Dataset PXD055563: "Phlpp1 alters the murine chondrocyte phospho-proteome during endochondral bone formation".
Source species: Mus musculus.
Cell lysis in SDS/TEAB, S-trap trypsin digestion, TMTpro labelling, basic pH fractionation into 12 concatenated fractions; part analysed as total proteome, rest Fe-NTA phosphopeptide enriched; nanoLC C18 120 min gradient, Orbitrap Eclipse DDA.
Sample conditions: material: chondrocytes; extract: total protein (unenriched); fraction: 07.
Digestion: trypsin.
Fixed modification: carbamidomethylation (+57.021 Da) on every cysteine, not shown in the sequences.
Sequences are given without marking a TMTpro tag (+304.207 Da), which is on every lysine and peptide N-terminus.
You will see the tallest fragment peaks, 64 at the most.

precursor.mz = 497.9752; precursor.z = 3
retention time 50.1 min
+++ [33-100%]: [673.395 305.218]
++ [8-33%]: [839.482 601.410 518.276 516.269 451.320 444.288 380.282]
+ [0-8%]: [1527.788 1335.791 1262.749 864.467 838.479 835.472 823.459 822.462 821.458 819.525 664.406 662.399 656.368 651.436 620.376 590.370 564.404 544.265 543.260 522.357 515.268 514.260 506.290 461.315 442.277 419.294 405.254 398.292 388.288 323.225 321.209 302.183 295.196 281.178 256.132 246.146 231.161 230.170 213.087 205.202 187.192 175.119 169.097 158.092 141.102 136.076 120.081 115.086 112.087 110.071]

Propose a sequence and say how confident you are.
RPDPASLK, almost certain

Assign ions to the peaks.
y1 451.320, y2 564.404, y3 651.436, y5 819.525, b1 461.315, b1^2 231.161, b3 673.395, b3-NH3 656.368, imm. R-NH3 112.087

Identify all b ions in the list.
b1 and b3.

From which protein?
Anamorsin (Ciapin1, Q8WTY4), residues 224 to 231.

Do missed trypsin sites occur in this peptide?
Zero missed sites.

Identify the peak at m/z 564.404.
The annotation at m/z 564.404 is y2, which stands for the last 2 residues (LK), charge 1+.